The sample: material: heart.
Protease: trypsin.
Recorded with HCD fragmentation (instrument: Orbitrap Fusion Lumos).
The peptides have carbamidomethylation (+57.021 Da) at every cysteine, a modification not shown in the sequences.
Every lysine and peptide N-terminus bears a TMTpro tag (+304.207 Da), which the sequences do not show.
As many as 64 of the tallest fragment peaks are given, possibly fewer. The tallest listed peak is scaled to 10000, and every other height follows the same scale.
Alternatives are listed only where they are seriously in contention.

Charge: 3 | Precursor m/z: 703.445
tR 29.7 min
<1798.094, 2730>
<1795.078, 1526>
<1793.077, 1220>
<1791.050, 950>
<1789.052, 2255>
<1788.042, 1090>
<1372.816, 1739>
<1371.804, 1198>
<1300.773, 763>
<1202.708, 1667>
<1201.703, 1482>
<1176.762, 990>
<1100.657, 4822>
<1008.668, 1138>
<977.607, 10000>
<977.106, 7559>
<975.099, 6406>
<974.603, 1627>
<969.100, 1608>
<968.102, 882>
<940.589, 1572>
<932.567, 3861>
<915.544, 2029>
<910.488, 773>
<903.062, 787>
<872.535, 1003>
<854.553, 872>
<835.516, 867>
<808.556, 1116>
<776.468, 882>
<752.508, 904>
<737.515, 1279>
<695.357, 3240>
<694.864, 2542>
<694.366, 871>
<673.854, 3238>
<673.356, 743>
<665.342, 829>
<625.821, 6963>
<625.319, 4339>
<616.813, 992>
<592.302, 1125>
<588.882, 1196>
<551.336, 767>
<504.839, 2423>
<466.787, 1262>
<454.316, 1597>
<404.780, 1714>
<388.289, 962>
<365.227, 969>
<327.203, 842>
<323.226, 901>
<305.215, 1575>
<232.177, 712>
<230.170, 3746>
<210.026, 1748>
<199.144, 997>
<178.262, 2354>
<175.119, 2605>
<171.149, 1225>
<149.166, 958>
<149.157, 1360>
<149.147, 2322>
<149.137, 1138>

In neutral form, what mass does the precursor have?
2107.313 Da [(m/z − 1.00728) × 3].

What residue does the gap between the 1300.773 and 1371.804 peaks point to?
Observed difference: 71.031. Matching residue: alanine (A). Residue mass: 71.037.

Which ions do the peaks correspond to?
175.12 → y1
835.52 → y4
932.57 → y5
466.79 → y5(2+)
1100.66 → y7
1201.70 → y8
1300.77 → y9
1371.80 → y10
737.52 → b1
808.56 → b2
404.78 → b2(2+)
454.32 → b3(2+)
1008.67 → b4
504.84 → b4(2+)
1176.76 → b6
588.88 → b6(2+)
915.54 → y5-NH3
305.22 → cleaved tag
1202.71 → y8 13C
1372.82 → y10 13C

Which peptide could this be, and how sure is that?
KAVTPAPPMKR
Confidence in the match: confident

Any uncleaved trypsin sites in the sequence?
2, namely after K1 and K10.

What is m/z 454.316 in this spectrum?
The m/z 454.316 peak is b3(2+), meaning the first 3 residues (KAV), charge 2+.

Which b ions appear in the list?
b1, b2, b3, b4 and b6.